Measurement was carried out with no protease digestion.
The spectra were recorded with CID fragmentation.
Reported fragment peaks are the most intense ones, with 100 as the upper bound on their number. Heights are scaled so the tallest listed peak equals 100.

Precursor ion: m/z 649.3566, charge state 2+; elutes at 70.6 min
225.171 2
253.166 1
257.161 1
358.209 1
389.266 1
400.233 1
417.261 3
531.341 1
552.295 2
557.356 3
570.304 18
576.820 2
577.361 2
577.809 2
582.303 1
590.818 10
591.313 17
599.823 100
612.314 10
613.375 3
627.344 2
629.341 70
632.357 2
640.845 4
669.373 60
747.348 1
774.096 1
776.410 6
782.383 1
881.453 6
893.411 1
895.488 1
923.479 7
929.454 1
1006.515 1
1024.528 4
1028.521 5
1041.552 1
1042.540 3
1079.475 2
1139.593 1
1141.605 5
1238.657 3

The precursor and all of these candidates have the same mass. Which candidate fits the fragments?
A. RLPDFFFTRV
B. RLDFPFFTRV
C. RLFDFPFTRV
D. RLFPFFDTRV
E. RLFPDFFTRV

Answer: E
Matched b and y ions by option: 8 for A, 8 for B, 8 for C, 7 for D and 10 for E.

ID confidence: 99%
Peak identities: 253.17 [b(2)-NH3], 257.16 [y(2)-NH3], 358.21 [y(3)-NH3], 389.27 [a(3)], 400.23 [b(3)-NH3], 417.26 [b(3)], 552.30 [internal FFTR], 582.30 [b(9)-NH3++], 590.82 [b(9)++], 612.31 [b(5)-NH3], 629.34 [b(5)], 640.85 [parent-NH3++], 669.37 [y(5)], 776.41 [b(6)], 881.45 [y(7)], 895.49 [a(7)], 923.48 [b(7)], 1006.52 [b(8)-H2O], 1024.53 [b(8)], 1028.52 [y(8)], 1141.61 [y(9)]